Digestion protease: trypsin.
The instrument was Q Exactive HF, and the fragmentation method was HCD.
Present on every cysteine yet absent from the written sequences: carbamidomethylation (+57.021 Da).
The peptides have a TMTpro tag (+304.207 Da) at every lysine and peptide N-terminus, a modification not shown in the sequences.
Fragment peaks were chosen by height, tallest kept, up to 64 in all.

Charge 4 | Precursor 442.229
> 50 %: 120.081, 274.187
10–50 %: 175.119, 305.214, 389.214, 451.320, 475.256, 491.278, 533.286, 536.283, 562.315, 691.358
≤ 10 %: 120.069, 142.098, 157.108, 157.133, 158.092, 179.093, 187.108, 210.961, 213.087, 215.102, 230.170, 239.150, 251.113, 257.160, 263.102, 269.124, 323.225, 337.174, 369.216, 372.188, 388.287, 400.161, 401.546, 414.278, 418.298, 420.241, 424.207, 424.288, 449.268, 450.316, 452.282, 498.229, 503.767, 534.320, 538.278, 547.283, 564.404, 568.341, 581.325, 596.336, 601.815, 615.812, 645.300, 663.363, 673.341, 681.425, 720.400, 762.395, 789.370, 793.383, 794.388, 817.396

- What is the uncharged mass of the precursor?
  Evaluating 4 × (m/z − 1.00728) gives 1764.887 Da.

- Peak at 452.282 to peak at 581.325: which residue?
  Gap: 129.043 | Match: glutamate (E) | Residue mass: 129.043

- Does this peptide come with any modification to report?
  Modifications to report: none.

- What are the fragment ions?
  175.12: y1+ +R, 274.19: y2+ +V, 389.21: y3+ +D, 536.28: y4+ +F, 673.34: y5+ +H, 337.17: y5++, 817.40: y7+ +GS, 452.28: b1+ +F, 581.33: b2+ +E, 369.22: b3++ +R, 475.26: b5++ +PD, 503.77: b6++ +G, 547.28: b7++ +S, 615.81: b8++ +H, 157.11: y1-H2O+, 158.09: y1-NH3+, 257.16: y2-NH3+, 372.19: y3-NH3+, 720.40: b3-NH3+, 538.28: b7-H2O++, 424.29: a1+, 187.11: int DV-CO, 213.09: int PD, 215.10: int DV, 263.10: int FD, 400.16: int HFD, 498.23: int ERPD, 120.08: imm. F, 305.21: tag ion

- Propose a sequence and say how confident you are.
  FERPDGSHFDVR
P(correct): 0.99

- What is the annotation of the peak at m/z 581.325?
  The ion observed at m/z 581.325 is b2+. It represents the first 2 residues (FE), charge 1+.